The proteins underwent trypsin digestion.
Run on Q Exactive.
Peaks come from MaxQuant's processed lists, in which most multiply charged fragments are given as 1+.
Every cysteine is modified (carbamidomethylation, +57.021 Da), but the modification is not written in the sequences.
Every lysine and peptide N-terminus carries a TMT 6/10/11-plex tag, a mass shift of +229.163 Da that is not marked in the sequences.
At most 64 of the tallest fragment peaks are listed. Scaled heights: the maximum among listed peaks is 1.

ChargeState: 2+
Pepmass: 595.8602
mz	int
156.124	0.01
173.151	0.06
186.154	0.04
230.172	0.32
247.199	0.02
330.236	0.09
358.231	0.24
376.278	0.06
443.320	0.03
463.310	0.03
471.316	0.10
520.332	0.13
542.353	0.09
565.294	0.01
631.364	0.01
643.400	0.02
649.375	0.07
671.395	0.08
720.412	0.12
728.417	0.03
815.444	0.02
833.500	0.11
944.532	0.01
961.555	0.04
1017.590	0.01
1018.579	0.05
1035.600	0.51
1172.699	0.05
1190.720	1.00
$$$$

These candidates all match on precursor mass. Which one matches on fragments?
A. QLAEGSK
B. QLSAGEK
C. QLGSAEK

Choice A (QLAEGSK).

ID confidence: almost certain, 99%
Ion assignments: {"p": 1190.720, "tag ion": 230.172, "b1": 358.231, "y3": 520.332, "y5": 720.412, "y6": 833.500, "b2": 471.316, "a1": 330.236, "b3": 542.353, "b4": 671.395, "y4": 649.375, "y1": 376.278, "y2": 463.310, "a2": 443.320, "b5": 728.417, "b6": 815.444, "a4": 643.400, "y4-H2O": 631.364}